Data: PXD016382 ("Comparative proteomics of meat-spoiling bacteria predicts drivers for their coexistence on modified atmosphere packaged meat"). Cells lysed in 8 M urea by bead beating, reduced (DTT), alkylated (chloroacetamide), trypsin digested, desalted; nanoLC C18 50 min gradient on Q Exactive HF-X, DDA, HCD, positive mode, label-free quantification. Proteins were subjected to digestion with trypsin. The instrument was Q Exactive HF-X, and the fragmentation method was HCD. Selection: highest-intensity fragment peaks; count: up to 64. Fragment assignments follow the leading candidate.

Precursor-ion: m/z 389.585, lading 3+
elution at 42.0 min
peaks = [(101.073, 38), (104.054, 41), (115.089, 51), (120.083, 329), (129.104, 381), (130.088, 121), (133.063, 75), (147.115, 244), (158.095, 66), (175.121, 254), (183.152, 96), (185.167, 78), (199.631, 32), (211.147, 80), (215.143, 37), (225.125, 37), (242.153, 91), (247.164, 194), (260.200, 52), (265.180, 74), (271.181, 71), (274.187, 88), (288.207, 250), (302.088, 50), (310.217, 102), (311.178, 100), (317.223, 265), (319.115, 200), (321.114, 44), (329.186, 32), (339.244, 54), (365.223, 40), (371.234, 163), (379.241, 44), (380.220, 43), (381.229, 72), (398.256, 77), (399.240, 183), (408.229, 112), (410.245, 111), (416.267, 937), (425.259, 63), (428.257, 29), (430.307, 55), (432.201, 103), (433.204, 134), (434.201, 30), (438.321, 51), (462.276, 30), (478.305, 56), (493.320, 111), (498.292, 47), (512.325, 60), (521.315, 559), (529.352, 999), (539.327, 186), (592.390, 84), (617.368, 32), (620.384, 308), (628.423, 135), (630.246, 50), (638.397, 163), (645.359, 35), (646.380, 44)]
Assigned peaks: y1 +R 175.121 | y2 +L 288.207 | y3 +Q 416.267 | y4 +I 529.352 | y4^2+ 265.180 | y5 +V 628.423 | b3 +EAK 329.186 | b5 +PI 539.327 | b6 +V 638.397 | y1-NH3 158.095 | y2-NH3 271.181 | y3-H2O 398.256 | y3-NH3 399.240 | y4-NH3 512.325 | b3-H2O 311.178 | b4-H2O 408.229 | b5-H2O 521.315 | b6-H2O 620.384 | internal PI-CO 183.152 | internal PI 211.147 | internal IQ 242.153 | internal PIV 310.217 | internal KPI 339.244 | Q immonium 101.073
Top hit: EAKPIVIQLR (confidence 99%)
Explained intensity: 57% | Bonds covered: 6 of 9 | Order not shown by the fragments: E1-K3, P4-I5